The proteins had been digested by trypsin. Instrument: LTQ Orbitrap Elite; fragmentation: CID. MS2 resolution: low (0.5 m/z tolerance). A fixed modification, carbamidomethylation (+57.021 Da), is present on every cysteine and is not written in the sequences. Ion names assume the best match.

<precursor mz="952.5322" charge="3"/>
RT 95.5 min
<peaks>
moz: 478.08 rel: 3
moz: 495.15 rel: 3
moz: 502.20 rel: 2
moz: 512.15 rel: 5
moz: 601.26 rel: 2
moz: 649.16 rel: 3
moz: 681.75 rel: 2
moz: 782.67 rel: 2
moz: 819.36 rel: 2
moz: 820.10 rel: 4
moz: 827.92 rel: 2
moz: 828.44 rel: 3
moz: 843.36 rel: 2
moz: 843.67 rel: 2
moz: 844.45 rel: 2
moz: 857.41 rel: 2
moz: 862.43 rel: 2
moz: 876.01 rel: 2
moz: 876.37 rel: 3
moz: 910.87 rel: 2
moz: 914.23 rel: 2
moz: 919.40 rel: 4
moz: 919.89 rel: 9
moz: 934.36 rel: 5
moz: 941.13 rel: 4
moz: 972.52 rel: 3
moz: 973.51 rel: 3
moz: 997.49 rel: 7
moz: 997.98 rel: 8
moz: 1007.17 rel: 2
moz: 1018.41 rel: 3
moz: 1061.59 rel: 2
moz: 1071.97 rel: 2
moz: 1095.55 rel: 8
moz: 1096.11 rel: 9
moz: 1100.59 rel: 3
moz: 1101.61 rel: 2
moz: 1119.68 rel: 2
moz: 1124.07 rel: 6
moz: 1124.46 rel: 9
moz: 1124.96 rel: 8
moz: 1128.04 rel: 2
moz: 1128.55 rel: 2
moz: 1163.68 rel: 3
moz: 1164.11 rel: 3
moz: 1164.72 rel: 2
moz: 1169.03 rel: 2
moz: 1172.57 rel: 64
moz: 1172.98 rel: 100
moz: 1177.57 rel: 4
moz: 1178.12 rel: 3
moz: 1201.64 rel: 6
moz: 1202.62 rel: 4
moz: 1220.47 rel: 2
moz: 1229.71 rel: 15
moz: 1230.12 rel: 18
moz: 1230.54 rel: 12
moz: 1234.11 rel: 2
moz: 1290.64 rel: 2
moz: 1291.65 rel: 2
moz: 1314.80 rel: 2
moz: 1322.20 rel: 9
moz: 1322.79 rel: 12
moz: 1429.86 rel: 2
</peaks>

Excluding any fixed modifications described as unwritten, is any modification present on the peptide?
No, none.

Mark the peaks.
843.36 is y7; 972.52 is y8 +E; 1100.59 is y9 +Q; 1201.64 is y10 +T; 1314.80 is y11 +L; 997.49 is y17 2+; 1096.11 is y19 2+ +PV; 1124.46 is y20 2+ +G; 1172.98 is y21 2+ +P; 1230.12 is y22 2+ +N; 1322.20 is y24 2+ +GQ; 512.15 is b5; 862.43 is b9; 1018.41 is b10 +R; 827.92 is b16 2+; 1128.04 is b21 2+; 1177.57 is b22 2+ +V; 495.15 is b5-NH3; 919.89 is y16 2+ or y25 3+; 1101.61 is y9 iso1; 1202.62 is y10 iso1

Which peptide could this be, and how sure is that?
* VLGQNPGPVRPPLTDLTQEELVLLEK (99%)

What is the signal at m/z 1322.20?
m/z 1322.20 represents y24 2+, namely the last 24 residues (GQNPGPVRPPLTDLTQEELVLLEK), charge 2+.

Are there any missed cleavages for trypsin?
It has none.